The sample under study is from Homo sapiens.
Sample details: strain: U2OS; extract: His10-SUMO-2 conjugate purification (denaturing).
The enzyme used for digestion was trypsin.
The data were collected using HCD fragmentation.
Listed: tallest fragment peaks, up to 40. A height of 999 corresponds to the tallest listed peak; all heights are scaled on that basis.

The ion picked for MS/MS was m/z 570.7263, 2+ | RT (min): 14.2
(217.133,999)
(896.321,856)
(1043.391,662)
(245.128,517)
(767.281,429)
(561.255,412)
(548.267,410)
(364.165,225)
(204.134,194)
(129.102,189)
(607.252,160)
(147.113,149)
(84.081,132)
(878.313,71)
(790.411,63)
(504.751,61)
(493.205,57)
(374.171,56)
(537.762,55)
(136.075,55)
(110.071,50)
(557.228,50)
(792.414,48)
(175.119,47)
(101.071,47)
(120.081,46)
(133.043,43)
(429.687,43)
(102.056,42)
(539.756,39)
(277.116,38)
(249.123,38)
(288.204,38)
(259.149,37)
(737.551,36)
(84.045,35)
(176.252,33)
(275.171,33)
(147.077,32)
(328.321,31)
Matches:
1. PFEC[+57.0215]NEC[+57.0215]GK: likely
2. PFEC[+57.0215]NQ[+0.9840]C[+57.0215]GK: unlikely
The fragments do not clearly separate these candidates.
Interpreted peaks for the leading candidate:
147.113,y1+
204.134,y2+
364.165,y3+
493.205,y4+
607.252,y5+
767.281,y6+
896.321,y7+
1043.391,y8+
245.128,b2+
374.171,b3+
129.102,y1-H2O+
878.313,y7-H2O+
217.133,a2+
249.123,int(FE-CO)
277.116,int(FE)
84.045,Imm-E-H2O
84.081,Imm-K-NH3
102.056,Imm-E
120.081,Imm-F
133.043,Imm-C(cam)